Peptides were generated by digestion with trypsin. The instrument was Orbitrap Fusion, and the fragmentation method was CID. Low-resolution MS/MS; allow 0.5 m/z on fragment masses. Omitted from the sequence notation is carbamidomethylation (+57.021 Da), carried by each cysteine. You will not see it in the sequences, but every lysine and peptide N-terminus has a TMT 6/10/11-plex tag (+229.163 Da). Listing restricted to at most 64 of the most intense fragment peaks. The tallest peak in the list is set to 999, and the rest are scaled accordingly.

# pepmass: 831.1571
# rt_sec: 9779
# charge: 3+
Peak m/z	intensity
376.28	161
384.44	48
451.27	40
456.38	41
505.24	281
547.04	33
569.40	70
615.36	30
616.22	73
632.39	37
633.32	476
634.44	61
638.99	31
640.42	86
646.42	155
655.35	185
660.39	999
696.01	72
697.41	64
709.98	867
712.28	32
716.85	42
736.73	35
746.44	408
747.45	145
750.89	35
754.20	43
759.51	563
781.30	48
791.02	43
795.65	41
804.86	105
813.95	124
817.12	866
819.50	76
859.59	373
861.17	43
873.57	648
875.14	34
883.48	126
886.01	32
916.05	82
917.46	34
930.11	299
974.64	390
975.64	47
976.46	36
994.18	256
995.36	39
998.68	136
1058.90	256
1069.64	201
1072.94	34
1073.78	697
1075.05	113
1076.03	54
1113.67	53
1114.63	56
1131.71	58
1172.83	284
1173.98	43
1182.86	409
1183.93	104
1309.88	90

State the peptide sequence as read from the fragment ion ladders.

A precursor at m/z 831.1571 with charge 3+ means a neutral mass of 2490.449 Da.

y ladder as read from the C-terminus, with water plus a proton (19.018) as the base:
y1 376.28: +357.26 = K(+229.16)
y2 505.24: +128.96 = E
y3 633.32: +128.08 = Q
y4 746.44: +113.12 = L/I
y5 859.59: +113.15 = L/I
y6 974.64: +115.05 = D
y7 1073.78: +99.14 = V
y8 1172.83: +99.05 = V
y9 1309.88: +137.05 = H
The gap from the last y ion to the whole peptide (MH+) is 1181.58, which corresponds to residues left unassigned

b series, N-terminal end first, starting from the mass of a proton (1.007):
b2 456.38: +455.37 = tentatively E + P, or L/I + L/I, after taking off the terminal +229.16, order unknown
b3 569.40: +113.02 = L/I
b4 640.42: +71.02 = A
b5 697.41: +56.99 = G
b? 883.48: +186.07 = tentatively W, or A + D, or E + G, or S + V, order unknown
b? 998.68: +115.20 = D
b? 1069.64: +70.96 = A
b? 1182.86: +113.22 = L/I

Putting the steps together: <gap 455.37>LAG<gap 186.07>DALHVVDLLQEK. This is not a full sequence. L stands for leucine or isoleucine, which have the same mass.

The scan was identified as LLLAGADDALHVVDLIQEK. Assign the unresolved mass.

The gap of 455.37 is (+229.16)-LL, calculated 455.331.
The gap of 186.07 is AD, calculated 186.064.
The whole peptide comes to 2490.446 Da, against 2490.449 measured.

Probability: 99%
Assigned peaks:
376.28	y1
456.38	b2
505.24	y2
569.40	b3
615.36	y3-H2O
633.32	y3
634.44	y3 isotope
640.42	b4
646.42	y9-H2O++
655.35	y9++
660.39	b11++
697.41	b5
709.98	b12++
712.28	y10++
746.44	y4
759.51	b13++
804.86	y12++
817.12	b14++
859.59	y5
873.57	b15++
883.48	b7
930.11	b16++
974.64	y6
975.64	y6 isotope
994.18	b17++
998.68	b8
1058.90	b18++
1069.64	b9
1073.78	y7
1075.05	y18++
1172.83	y8
1173.98	y8 isotope
1182.86	b10
1183.93	b10 isotope
1309.88	y9